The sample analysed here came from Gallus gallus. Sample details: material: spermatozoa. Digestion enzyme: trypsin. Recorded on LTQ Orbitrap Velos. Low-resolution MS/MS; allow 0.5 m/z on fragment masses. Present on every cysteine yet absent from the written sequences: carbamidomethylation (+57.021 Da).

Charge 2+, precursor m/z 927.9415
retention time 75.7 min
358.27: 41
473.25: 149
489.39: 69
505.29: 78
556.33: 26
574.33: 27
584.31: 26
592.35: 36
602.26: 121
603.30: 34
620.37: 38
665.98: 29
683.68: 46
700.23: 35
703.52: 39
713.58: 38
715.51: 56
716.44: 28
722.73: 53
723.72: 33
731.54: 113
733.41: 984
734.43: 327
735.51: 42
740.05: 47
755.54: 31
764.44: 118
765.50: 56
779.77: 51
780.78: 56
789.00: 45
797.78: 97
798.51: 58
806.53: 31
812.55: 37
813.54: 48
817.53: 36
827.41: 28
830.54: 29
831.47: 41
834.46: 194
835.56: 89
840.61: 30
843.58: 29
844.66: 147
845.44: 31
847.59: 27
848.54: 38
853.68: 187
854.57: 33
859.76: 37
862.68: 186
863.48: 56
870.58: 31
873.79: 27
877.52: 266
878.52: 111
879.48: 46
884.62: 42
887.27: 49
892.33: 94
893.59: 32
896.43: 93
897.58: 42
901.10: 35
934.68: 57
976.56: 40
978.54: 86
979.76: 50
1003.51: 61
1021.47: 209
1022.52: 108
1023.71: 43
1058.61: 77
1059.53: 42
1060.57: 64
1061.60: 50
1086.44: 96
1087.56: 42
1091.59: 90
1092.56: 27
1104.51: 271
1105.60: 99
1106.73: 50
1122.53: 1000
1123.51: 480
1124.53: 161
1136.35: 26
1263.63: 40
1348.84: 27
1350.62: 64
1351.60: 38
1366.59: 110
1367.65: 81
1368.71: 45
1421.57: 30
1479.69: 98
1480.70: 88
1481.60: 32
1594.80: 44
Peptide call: KSM(ox)AASGDLGSTPFLDEL
Estimated confidence: 0.99
Elemental formula: C79H127N19O30S
Calculated mass: 1853.8717 Da
Error: -1.8 ppm
Bonds covered: 10 of 17
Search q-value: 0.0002
Precursor neutral mass: 1853.868 Da
Peak identities:
| m/z | ion |
|---|---|
| 489.39 | y4 |
| 733.41 | y6 |
| 834.46 | y7 |
| 978.54 | y9 |
| 1091.59 | y10 |
| 1263.63 | y12 |
| 1350.62 | y13 |
| 505.29 | b5 |
| 592.35 | b6 |
| 764.44 | b8 |
| 877.52 | b9 |
| 1021.47 | b11 |
| 1122.53 | b12 |
| 1366.59 | b14 |
| 1479.69 | b15 |
| 1594.80 | b16 |
| 862.68 | b17++ |
| 358.27 | y3-H2O |
| 574.33 | b6-H2O |
| 1003.51 | b11-H2O |
| 1104.51 | b12-H2O |
| 734.43 | y6 isotope |
| 765.50 | b8 isotope |
| 835.56 | y7 isotope |
| 878.52 | b9 isotope |
| 1022.52 | b11 isotope |
| 1092.56 | y10 isotope |
| 1105.60 | b12-H2O isotope |
| 1123.51 | b12 isotope |
| 1351.60 | y13 isotope |
| 1367.65 | b14 isotope |
| 1480.70 | b15 isotope |